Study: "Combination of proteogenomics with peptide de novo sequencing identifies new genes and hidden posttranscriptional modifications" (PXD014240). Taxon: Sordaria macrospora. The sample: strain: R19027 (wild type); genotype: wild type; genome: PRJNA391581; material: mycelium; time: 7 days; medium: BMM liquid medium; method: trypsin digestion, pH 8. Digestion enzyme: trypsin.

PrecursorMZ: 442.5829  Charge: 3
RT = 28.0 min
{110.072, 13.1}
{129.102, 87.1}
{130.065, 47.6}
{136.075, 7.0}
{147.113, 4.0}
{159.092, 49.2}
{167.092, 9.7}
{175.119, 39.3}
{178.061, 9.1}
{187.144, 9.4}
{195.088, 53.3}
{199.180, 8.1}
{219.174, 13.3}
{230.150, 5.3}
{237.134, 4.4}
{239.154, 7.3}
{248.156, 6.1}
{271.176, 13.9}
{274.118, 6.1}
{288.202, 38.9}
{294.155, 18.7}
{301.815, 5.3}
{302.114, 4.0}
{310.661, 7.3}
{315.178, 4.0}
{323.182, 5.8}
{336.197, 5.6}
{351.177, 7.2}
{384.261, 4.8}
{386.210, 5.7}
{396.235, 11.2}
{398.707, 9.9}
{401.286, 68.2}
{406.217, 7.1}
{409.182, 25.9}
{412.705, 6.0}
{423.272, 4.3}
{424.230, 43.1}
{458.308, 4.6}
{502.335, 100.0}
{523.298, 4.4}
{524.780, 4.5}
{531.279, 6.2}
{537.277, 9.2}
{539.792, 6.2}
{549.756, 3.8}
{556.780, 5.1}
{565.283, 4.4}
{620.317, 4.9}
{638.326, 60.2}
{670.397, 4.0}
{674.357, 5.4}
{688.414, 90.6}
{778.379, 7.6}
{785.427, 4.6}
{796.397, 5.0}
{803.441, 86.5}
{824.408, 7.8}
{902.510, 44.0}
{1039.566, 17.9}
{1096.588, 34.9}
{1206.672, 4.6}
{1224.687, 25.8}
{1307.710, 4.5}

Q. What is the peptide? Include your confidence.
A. TKGHVDWTIIR
Probability correct: 0.99
Other possibilities: none

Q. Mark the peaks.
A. 175.119 [y(1)], 288.202 [y(2)], 401.286 [y(3)], 502.335 [y(4)], 688.414 [y(5)], 803.441 [y(6)], 902.510 [y(7)], 1039.566 [y(8)], 1096.588 [y(9)], 1224.687 [y(10)], 230.150 [b(2)], 424.230 [b(4)], 523.298 [b(5)], 638.326 [b(6)], 824.408 [b(7)], 412.705 [b(7)²⁺], 271.176 [y(2)-NH3], 384.261 [y(3)-NH3], 670.397 [y(5)-H2O], 336.197 [y(5)-NH3²⁺], 785.427 [y(6)-H2O], 539.792 [y(9)-H2O²⁺], 1206.672 [y(10)-H2O], 406.217 [b(4)-H2O], 620.317 [b(6)-H2O], 310.661 [b(6)-H2O²⁺], 396.235 [a(4)], 167.092 [GH-CO internal], 195.088 [GH internal], 237.134 [HV internal], 274.118 [DW-CO internal], 294.155 [GHV internal], 302.114 [DW internal], 323.182 [KGH internal], 409.182 [GHVD internal], 110.072 [immonium H], 159.092 [immonium W]

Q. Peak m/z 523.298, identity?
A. m/z: 523.298 | Ion: b(5) | Description: the first 5 residues (TKGHV), charge 1+

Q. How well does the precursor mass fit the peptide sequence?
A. The deviation from the calculated m/z of 442.5823 is +1.3 ppm.

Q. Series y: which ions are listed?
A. y1, y2, y3, y4, y5, y6, y7, y8, y9 and y10.